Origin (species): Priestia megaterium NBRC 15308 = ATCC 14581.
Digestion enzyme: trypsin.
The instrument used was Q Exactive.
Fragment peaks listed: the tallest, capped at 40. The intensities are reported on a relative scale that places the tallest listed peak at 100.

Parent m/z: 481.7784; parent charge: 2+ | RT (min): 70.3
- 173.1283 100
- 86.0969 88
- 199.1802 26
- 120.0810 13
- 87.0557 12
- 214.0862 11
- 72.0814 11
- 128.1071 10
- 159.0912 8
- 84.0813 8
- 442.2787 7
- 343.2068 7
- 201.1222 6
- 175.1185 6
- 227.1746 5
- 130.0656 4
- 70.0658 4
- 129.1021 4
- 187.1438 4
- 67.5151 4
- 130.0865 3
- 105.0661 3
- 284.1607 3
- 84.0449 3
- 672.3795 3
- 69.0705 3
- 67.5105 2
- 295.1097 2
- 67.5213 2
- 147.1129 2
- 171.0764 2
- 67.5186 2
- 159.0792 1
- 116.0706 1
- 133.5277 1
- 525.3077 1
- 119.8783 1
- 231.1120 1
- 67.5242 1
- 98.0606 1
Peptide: LIFM[+15.9949]VPAR (95%)
Theoretical neutral mass: 961.5419 Da; Precursor mass error: +0.4 ppm; Intensity explained: 46%; Bonds covered: 4 of 7; Protein's organism: Priestia megaterium; Precursor neutral mass: 961.542 Da; Residues whose order the peaks leave open: F3-M4, P6-A7
Annotation:
imm. P: 70.0658
imm. V: 72.0814
imm. L/I: 86.0969
imm. F: 120.0810
y1: 175.1185
a2: 199.1802
b2: 227.1746
int FM[+15.9949]: 295.1097
y3: 343.2068
y4: 442.2787
y6-CH4SO: 672.3795